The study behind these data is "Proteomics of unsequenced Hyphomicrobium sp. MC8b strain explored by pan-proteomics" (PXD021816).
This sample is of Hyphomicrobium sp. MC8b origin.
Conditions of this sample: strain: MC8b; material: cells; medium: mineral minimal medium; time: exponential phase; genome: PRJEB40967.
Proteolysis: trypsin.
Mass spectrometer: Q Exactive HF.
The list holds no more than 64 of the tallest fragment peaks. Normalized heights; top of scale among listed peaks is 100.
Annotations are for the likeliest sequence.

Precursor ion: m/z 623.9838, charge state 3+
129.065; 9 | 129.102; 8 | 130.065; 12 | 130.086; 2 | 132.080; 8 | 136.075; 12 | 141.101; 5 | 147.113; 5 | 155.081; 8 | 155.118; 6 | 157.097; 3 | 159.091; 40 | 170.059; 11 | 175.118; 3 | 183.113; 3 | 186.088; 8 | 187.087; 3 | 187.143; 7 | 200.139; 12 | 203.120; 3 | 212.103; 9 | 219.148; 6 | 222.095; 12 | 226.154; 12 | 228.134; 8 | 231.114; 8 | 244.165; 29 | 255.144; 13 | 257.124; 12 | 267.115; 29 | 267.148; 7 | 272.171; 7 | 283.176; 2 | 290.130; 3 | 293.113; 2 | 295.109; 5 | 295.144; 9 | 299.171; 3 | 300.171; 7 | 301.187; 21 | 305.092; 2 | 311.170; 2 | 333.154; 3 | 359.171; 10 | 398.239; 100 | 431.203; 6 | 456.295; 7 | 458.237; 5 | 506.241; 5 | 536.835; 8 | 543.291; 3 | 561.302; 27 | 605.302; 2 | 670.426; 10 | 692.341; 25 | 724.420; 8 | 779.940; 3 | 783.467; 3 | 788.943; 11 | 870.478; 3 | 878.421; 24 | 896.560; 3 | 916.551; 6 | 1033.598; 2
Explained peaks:
m/z 147.113: y1
m/z 244.165: y2
m/z 301.187: y3
m/z 398.239: y4
m/z 561.302: y5
m/z 692.341: y6
m/z 878.421: y7
m/z 129.065: b2
m/z 257.124: b3
m/z 129.102: y1-H2O
m/z 130.086: y1-NH3
m/z 226.154: y2-H2O
m/z 283.176: y3-H2O
m/z 431.203: y7-NH3++
m/z 155.081: int(PG)
m/z 157.097: int(VG)
m/z 186.088: int(GQ)
m/z 228.134: int(VGA)
m/z 267.115: int(MY-CO)
m/z 267.148: int(FF-CO)
m/z 295.109: int(MY)
m/z 295.144: int(FF)
m/z 300.171: int(LW)
m/z 333.154: int(GQF)
m/z 136.075: immonium Y
m/z 159.091: immonium W
Candidate sequences:
1. AGQFFVGATLWMYPGPK - 99%
Mods: none
Explained intensity: 65%
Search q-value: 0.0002
From protein: Methanol dehydrogenase (Cytochrome) large subunit apoprotein (SAMN04488557_2193, A0A1I7NHC5)
Protein positions: 459-475
Order taken from the database: A1-G2, F4-L10